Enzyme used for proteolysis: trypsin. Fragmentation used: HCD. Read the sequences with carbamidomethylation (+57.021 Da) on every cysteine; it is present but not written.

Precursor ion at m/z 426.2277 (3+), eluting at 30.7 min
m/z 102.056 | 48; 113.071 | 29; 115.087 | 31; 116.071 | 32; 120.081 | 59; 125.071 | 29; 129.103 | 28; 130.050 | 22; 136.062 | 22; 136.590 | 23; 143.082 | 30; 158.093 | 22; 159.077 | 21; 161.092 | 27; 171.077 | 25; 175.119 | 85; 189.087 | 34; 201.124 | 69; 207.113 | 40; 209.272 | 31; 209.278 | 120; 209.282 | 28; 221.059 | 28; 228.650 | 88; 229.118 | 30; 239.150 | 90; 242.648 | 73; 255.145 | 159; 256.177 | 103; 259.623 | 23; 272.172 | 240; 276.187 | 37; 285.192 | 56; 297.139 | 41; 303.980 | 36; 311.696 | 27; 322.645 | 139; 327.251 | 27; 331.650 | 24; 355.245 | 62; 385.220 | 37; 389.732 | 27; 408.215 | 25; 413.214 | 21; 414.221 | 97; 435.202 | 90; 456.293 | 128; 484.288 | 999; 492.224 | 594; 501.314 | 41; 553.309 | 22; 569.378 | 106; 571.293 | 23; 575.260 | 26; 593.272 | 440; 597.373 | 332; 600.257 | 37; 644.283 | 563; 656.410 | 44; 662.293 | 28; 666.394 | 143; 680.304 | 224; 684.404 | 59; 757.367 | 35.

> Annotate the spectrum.
m/z 175.119: y1 +R
m/z 272.172: y2 +P
m/z 136.590: y2(2+)
m/z 435.202: y3 +M(diox)
m/z 492.224: y4 +G
m/z 593.272: y5 +T
m/z 297.139: y5(2+)
m/z 680.304: y6 +S
m/z 256.177: b2 +VR
m/z 355.245: b3 +V
m/z 484.288: b4 +E
m/z 242.648: b4(2+)
m/z 597.373: b5 +L
m/z 684.404: b6 +S
m/z 158.093: y1-NH3
m/z 255.145: y2-NH3
m/z 575.260: y5-H2O
m/z 662.293: y6-H2O
m/z 331.650: y6-H2O(2+)
m/z 239.150: b2-NH3
m/z 666.394: b6-H2O
m/z 327.251: a3
m/z 456.293: a4
m/z 569.378: a5
m/z 656.410: a6
m/z 159.077: internal TG
m/z 161.092: internal ST-CO
m/z 171.077: internal ST-H2O
m/z 189.087: internal ST
m/z 201.124: internal LS
m/z 221.059: internal GM(diox)
m/z 229.118: internal VE
m/z 385.220: internal RVE
m/z 102.056: Imm-E

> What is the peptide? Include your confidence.
VRVELSTGM(diox)PR
Chance of being right: 90%

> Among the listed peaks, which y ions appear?
y1, y2, y3, y4, y5 and y6.